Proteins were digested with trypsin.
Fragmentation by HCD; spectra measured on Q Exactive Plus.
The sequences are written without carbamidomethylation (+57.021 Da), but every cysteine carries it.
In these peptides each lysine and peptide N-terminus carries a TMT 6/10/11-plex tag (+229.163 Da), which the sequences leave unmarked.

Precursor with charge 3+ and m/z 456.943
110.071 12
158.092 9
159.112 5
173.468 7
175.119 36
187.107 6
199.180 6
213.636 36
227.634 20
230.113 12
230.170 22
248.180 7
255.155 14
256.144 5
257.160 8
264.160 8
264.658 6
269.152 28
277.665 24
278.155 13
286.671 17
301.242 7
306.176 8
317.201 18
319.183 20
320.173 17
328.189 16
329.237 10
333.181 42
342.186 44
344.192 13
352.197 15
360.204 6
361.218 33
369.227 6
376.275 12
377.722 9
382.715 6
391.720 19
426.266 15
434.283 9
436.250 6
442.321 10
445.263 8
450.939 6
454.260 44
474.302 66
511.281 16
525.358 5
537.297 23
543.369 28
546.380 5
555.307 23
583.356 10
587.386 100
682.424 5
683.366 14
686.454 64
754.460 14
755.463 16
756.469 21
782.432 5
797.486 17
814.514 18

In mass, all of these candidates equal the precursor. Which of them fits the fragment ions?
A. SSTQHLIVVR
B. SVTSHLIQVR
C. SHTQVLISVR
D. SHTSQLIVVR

C, i.e. SHTQVLISVR. The b and y ions that match come to 2 for A, 2 for B, 15 for C and 7 for D.

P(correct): 0.99
Annotated peaks:
  110.071 H immonium
  158.092 y(1)-NH3
  159.112 int. SV-CO
  175.119 y(1)
  187.107 int. SV
  227.634 b(2)^2
  230.113 int. TQ
  230.170 tag ion
  257.160 y(2)-NH3
  269.152 b(3)-H2O^2
  278.155 b(3)^2
  317.201 b(1)
  333.181 b(4)-H2O^2
  342.186 b(4)^2
  344.192 y(3)-NH3
  361.218 y(3)
  382.715 b(5)-H2O^2
  391.720 b(5)^2
  426.266 a(2)
  436.250 b(2)-H2O
  450.939 precursor-H2O^3
  454.260 b(2)
  474.302 y(4)
  537.297 b(3)-H2O
  555.307 b(3)
  587.386 y(5)
  683.366 b(4)
  686.454 y(6)
  782.432 b(5)
  797.486 y(7)-NH3
  814.514 y(7)